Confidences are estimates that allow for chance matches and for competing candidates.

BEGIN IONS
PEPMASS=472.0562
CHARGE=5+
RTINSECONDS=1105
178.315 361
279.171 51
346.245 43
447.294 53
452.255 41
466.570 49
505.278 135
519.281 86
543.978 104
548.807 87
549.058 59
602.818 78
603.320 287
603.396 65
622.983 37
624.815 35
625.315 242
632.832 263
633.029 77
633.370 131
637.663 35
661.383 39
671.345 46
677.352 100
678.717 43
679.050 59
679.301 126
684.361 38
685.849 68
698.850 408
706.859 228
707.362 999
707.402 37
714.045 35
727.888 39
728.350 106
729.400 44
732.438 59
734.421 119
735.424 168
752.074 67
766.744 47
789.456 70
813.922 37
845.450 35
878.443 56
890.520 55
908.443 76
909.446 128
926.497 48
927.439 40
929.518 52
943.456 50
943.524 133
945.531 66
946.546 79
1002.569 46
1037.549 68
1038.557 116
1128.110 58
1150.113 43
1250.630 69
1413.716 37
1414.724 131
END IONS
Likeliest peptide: SLKTREGNVRVSRELPGHTGY, high
Modified residues: none; Formula: C100H166N34O32; Calculated mass: 2355.2407 Da; Matched intensity: 15%; Cleavages seen: 11 of 20; Protein: Guanine nucleotide-binding protein G(I)/G(S)/G(T) subunit beta-2 (GNB2, P62879); Protein positions: 125-145; Order taken from the database: S1-L2, R10-E14, L15-G17, T19-Y21
Fragment ions: [(346.245, "c3"), (447.294, "c4"), (452.255, "c8++"), (543.978, "c14+++"), (603.396, "c5"), (633.029, "c17+++"), (637.663, "z17+++"), (671.345, "z18+++"), (677.352, "y12-H2O++"), (678.717, "c18+++"), (679.050, "c18+++ 13C"), (714.045, "z19+++"), (727.888, "z13++"), (728.350, "z7"), (732.438, "c6"), (789.456, "c7"), (1002.569, "c9")]

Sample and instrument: The sample analysed here came from Homo sapiens. Conditions of this sample: method: Orbitrap Fusion Lumos, chymotrypsin digest, EThcD. The protease here was chymotrypsin. Fragmentation type: EThcD.